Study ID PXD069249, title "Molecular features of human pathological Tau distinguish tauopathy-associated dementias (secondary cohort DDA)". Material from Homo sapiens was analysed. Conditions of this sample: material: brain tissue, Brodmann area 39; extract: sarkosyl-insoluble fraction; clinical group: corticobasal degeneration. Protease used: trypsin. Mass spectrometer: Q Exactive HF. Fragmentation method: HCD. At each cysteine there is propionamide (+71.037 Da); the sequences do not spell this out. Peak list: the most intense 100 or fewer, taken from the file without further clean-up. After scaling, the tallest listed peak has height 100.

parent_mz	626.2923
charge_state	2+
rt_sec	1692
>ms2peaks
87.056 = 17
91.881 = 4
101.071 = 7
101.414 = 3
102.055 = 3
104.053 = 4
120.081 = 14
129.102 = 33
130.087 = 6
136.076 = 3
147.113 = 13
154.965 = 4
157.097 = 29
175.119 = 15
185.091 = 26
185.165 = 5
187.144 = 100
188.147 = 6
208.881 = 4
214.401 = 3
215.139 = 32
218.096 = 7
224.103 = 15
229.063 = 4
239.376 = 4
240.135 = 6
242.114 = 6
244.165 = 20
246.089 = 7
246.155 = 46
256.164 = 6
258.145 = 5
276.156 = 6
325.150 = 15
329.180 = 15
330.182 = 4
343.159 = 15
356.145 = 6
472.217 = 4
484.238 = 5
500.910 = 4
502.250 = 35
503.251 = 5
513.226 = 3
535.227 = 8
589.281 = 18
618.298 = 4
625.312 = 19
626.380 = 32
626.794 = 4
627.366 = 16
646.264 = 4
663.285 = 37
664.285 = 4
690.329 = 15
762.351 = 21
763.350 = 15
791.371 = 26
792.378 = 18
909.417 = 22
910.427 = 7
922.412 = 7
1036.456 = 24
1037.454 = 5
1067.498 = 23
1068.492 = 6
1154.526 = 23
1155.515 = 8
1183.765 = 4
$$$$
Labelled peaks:
m/z 175.119: y(1) +R
m/z 246.155: y(2) +A
m/z 535.227: y(4) +CD
m/z 663.285: y(5) +Q
m/z 762.351: y(6) +V
m/z 909.417: y(7) +F
m/z 1067.498: y(9) +GT
m/z 1154.526: y(10) +S
m/z 185.091: b(2) +PS
m/z 242.114: b(3) +G
m/z 343.159: b(4) +T
m/z 646.264: y(5)-NH3
m/z 224.103: b(3)-H2O
m/z 325.150: b(4)-H2O
m/z 472.217: b(5)-H2O
m/z 157.097: a(2)
m/z 101.071: Q immonium
m/z 120.081: F immonium
m/z 664.285: y(5) isotope
m/z 763.350: y(6) isotope
m/z 910.427: y(7) isotope
m/z 1068.492: y(9) isotope
Candidate: PSGTFVQCDAR (near certain, 99%)
Modifications: only the fixed ones | Chemical formula: C52H82N16O18S | Mass error: -1.1 ppm | Intensity explained: 38% | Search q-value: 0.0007 | Protein's organism: Homo sapiens